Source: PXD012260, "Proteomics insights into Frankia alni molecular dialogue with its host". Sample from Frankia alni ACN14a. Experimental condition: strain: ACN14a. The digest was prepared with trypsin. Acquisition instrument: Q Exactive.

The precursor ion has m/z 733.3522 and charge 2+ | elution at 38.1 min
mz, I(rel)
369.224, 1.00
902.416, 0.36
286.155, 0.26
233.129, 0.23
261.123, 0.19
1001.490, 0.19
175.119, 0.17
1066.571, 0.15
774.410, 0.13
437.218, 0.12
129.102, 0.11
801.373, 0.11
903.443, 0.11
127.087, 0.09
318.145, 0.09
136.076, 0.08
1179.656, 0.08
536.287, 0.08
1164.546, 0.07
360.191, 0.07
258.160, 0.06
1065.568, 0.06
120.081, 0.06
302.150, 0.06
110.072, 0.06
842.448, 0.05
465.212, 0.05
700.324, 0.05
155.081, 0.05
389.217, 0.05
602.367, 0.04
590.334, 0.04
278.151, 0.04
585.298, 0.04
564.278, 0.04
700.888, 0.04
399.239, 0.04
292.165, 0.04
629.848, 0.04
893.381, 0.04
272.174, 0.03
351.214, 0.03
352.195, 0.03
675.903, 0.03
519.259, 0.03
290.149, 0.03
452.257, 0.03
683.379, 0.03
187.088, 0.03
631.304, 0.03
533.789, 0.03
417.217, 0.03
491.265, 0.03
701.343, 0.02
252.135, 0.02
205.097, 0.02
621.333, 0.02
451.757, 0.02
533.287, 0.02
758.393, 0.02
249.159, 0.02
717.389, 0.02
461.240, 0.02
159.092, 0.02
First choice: FGPYVTTDTDPPR (0.99)
Modified residues: none; Chemical formula: C66H96N16O22; Calculated monoisotopic mass: 1464.6885 Da; Share of listed intensity explained: 65%; Backbone bonds with an ion: 10 of 12; Measured neutral mass: 1464.690 Da
Peak labels: 175.119 y1 +R, 272.174 y2 +P, 369.224 y3 +P, 585.298 y5 +TD, 700.324 y6 +D, 801.373 y7 +T, 902.416 y8 +T, 1001.490 y9 +V, 1164.546 y10 +Y, 631.304 y11^2 +P, 205.097 b2 +FG, 302.150 b3 +P, 465.212 b4 +Y, 564.278 b5 +V, 351.214 y3-18, 352.195 y3-17, 187.088 b2-18, 437.218 a4, 536.287 a5, 127.087 GP-28 internal, 155.081 GP internal, 233.129 PY-28 internal, 261.123 PY internal, 318.145 GPY internal, 360.191 PYV internal, 461.240 PYVT internal, 120.081 imm F, 136.076 imm Y
Probably mixed in: VWIYKGDIVQSR, charge 2, m/z 732.40; its peaks: 286.155 b2, 399.239 b3, 717.389 y6, 774.410 y7, 1065.568 y9